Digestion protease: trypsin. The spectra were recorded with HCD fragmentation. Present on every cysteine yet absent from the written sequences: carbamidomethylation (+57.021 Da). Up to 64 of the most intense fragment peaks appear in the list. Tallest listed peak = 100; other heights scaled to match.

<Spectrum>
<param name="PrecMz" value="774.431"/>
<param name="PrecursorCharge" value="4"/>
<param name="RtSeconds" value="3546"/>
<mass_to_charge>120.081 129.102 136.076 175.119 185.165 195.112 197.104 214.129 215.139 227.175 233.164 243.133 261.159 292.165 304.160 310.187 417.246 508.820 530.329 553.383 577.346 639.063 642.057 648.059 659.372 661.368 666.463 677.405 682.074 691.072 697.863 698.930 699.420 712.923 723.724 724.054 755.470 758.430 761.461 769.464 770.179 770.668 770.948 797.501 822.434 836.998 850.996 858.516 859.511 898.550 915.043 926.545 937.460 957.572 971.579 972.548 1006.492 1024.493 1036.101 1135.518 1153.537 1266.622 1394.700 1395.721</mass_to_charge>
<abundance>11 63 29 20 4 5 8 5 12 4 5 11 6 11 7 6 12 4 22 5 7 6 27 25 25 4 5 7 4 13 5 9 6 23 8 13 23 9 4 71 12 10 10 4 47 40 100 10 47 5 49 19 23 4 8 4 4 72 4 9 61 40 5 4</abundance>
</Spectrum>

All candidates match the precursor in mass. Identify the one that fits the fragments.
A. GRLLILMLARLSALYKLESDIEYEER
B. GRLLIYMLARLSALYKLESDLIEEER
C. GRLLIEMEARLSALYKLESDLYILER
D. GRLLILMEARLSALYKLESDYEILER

(D)

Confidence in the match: 0.99
Matched peaks:
850.996 → b15²⁺
1024.493 → y8
769.464 → b14²⁺
1153.537 → y9
915.043 → b16²⁺
822.434 → y6
1266.622 → y10
136.076 → immonium Y
648.059 → b17³⁺
659.372 → y5
937.460 → y7
712.923 → b13²⁺
530.329 → y4
175.119 → y1
926.545 → b8
691.072 → b18³⁺
724.054 → y18³⁺+i
215.139 → int. LE-CO
417.246 → y3
770.179 → prec-NH3⁴⁺
292.165 → int. YK
243.133 → int. LE
1135.518 → y9-H2O
758.430 → b20³⁺
971.579 → b17²⁺
723.724 → y18³⁺
197.104 → b2-NH3
577.346 → b10²⁺
677.405 → b12²⁺
304.160 → y2
310.187 → b3-NH3
214.129 → b2
553.383 → b5
697.863 → y11²⁺
898.550 → a8
666.463 → b6
1394.700 → y11
1006.492 → y8-H2O
227.175 → int. LL
1036.101 → b18²⁺
797.501 → b7